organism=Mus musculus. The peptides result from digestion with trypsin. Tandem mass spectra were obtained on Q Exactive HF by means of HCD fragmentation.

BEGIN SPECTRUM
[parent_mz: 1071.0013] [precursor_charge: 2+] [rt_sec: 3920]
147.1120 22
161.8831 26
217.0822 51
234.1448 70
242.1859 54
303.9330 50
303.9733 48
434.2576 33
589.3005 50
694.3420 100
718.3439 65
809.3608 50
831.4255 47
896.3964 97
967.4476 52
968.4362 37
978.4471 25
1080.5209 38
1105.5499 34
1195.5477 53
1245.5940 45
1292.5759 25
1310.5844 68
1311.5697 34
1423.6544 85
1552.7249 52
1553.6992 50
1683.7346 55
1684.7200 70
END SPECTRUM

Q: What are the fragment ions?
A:
147.1120  y(1) +K
234.1448  y(2) +S
434.2576  y(4) +TV
694.3420  y(6) +ME
809.3608  y(7) +N[+0.9840]
896.3964  y(8) +S
967.4476  y(9) +A
1080.5209  y(10) +L
1195.5477  y(11) +D
1310.5844  y(12) +D
1423.6544  y(13) +I
1552.7249  y(14) +E
1683.7346  y(15) +M
217.0822  b(2) +SE
589.3005  b(5) +LKM
718.3439  b(6) +E
831.4255  b(7) +I
1245.5940  b(11)
1292.5759  y(12)-H2O
242.1859  internal LK

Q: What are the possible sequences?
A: SELKMEIDDLASN[+0.9840]METVSK
Confidence: almost certain, 98%

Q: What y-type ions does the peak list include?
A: y1, y2, y4, y6, y7, y8, y9, y10, y11, y12, y13, y14 and y15.